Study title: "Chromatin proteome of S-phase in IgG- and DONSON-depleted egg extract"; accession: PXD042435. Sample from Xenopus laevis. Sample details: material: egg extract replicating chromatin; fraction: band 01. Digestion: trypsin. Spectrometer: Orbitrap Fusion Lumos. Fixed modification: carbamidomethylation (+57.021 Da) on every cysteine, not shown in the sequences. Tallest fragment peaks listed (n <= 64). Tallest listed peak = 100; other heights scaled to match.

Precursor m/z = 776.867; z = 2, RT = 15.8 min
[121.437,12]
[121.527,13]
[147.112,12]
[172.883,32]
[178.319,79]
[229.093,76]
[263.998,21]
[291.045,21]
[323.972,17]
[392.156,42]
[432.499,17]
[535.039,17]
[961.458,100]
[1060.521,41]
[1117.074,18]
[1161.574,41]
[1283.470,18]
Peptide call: NNYTVGENADSQIK (90%)
Modified residues: none
Molecular formula: C64H101N19O26
Explained intensity: 54%
Cleavages seen: 5 of 13
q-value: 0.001
Protein: Histone H1.0-A (h1-0-a, P22845)
Residues: 54-67
Organism: Xenopus laevis
Precursor neutral mass: 1551.719 Da
Stretches of unproven order: G6-I13
What each peak is: y1 (147.11), y9 (961.46), y10 (1060.52), y11 (1161.57), b2 (229.09), b3 (392.16)